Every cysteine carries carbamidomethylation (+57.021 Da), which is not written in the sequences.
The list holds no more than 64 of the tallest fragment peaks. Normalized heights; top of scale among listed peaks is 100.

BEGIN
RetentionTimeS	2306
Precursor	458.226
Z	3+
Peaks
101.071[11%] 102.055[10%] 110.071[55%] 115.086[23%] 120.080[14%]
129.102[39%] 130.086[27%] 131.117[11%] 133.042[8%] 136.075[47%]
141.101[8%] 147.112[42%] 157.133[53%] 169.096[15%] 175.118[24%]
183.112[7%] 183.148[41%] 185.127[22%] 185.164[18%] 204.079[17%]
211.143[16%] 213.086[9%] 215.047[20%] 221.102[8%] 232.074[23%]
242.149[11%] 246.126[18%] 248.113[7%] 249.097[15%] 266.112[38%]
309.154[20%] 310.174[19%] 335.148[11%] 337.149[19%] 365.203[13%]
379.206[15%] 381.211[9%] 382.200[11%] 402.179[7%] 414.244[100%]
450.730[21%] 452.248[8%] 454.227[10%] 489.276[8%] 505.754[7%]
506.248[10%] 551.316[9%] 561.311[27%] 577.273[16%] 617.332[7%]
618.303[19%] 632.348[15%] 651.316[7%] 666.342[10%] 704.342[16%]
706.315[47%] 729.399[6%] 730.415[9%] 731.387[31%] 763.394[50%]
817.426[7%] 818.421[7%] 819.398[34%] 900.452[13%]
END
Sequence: ACLQHPDVAAYK, probability 99%
Modifications: only the fixed ones | Elemental formula: C60H93N17O18S | Bonds covered: 10 of 11 | Protein match: Catenin alpha-1 (ctnna1, A0A671TZE5) | Position in protein: 295-306 | Neutral mass: 1371.656 Da | Order not shown by the fragments: L3-Q4
Ions assigned: imm. Q = 101.07; imm. H = 110.07; y1-H2O = 129.10; y1-NH3 = 130.09; imm. C(cam) = 133.04; imm. Y = 136.08; y1 = 147.11; a2 = 204.08; b2 = 232.07; internal VAA = 242.15; y2 = 310.17; internal LQH = 379.21; y3 = 381.21; y7++ = 382.20; internal CLQ = 402.18; y8++ = 450.73; y4 = 452.25; internal PDVAA = 454.23; y9-H2O++ = 505.75; y9-NH3++ = 506.25; y5 = 551.32; y11++ = 651.32; y6 = 666.34; y7 = 763.39; y8 = 900.45

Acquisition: The sample material stems from Sparus aurata. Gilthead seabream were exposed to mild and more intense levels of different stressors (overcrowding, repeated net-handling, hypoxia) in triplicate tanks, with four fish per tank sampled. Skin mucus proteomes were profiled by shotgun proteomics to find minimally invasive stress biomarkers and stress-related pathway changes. The sample: material: skin mucus; treatment: hypoxia. Protein cleavage by trypsin. Instrument = Q Exactive.